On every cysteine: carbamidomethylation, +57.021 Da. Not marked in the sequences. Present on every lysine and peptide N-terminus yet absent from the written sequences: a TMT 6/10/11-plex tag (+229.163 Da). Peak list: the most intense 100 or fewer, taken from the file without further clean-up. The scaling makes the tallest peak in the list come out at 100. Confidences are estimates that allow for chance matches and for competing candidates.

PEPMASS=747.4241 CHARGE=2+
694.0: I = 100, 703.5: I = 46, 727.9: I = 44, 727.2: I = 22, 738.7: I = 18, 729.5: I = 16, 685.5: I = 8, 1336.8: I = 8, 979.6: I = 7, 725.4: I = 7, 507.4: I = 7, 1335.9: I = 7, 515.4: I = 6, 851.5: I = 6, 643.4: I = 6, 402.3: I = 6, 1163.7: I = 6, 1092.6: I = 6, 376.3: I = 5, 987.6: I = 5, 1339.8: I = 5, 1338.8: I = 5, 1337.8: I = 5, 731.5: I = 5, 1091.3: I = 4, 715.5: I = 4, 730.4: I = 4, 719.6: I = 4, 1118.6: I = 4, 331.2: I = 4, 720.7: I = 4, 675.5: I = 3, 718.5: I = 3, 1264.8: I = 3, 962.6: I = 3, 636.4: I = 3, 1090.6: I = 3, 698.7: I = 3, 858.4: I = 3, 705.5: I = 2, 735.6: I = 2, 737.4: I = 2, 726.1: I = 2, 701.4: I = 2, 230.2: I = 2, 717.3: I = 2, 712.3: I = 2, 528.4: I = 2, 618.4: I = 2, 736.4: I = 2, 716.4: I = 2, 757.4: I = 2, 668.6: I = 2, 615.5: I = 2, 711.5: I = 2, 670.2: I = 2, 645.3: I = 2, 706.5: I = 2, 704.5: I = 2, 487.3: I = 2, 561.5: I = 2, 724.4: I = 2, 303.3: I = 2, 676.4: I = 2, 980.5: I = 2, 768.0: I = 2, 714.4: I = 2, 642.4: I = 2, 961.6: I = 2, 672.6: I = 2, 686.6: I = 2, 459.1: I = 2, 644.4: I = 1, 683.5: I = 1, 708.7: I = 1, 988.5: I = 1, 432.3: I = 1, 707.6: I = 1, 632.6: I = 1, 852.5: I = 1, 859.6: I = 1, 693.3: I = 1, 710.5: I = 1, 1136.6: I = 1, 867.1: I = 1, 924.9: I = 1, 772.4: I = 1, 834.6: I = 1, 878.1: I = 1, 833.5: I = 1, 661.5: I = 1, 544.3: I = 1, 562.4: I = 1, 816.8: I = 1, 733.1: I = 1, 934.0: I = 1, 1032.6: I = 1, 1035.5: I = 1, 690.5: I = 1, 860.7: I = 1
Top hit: TAIQNTEMK [99%]
Bonds covered: 8 of 8; Protein match: Utrophin (Utrn, E9Q6R7); Position in protein: 708-716; Taxon: Mus musculus
Annotated peaks: 376.3 -> y1, 507.4 -> y2, 636.4 -> y3, 737.4 -> y4, 851.5 -> y5, 979.6 -> y6, 1092.6 -> y7, 1163.7 -> y8, 331.2 -> b1, 402.3 -> b2, 515.4 -> b3, 643.4 -> b4, 858.4 -> b6, 987.6 -> b7, 1118.6 -> b8, 962.6 -> y6-NH3, 729.5 -> a5, 1090.6 -> a8, 738.7 -> precursor-H2O++, 644.4 -> b4 iso1, 852.5 -> y5 iso1, 859.6 -> b6 iso1, 980.5 -> y6 iso1, 988.5 -> b7 iso1

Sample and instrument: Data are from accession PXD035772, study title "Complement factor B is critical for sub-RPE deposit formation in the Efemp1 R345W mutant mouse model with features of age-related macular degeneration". Sample species: Mus musculus. Enzymatic digestion was performed using trypsin. Instrument: Orbitrap Fusion Lumos, CID. The fragment scans are low resolution (about ±0.5 m/z).